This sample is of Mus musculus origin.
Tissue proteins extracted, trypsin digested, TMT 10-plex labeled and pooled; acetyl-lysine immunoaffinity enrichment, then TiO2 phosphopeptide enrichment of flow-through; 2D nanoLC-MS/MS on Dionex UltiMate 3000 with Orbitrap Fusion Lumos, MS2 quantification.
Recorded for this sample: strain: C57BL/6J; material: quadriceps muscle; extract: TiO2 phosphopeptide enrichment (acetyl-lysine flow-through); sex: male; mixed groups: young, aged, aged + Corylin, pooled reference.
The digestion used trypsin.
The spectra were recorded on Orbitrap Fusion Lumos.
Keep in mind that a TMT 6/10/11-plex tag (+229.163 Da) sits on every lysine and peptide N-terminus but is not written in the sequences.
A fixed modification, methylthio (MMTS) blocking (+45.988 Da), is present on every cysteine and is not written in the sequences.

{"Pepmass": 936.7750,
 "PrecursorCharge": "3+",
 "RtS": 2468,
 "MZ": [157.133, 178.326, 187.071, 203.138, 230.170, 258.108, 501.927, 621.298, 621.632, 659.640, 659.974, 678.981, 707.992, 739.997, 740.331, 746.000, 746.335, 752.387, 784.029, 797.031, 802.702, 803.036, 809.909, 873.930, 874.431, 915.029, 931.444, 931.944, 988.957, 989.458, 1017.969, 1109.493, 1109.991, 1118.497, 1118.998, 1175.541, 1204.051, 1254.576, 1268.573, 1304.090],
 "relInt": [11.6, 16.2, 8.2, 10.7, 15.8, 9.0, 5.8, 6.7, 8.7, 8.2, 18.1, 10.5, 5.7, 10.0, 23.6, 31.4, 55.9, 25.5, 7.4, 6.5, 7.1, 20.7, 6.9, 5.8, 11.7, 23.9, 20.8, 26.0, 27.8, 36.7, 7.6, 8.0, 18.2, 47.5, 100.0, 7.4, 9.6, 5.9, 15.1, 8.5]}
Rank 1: EKREEEEDNEDDGSDLGEALA
Posterior probability: 0.90
Next best: nothing close
Modified residues: only the fixed ones
Matched intensity: 51%
Source protein: Chromatin accessibility complex protein 1 (Chrac1, Q9JKP8)
Residues: 109-129
Neutral mass: 2807.303 Da
Peak identities: 1119.00: b15^2 iso1, 1118.50: b15^2, 989.46: b12^2 iso1, 988.96: b12^2, 931.94: b11^2 iso1, 752.39: b8^2, 931.44: b11^2, 1109.99: b15-NH3^2, 230.17: tag ion, 874.43: b10^2 iso1, 203.14: y2, 258.11: int. GEA, 1109.49: b15-H2O^2, 873.93: b10^2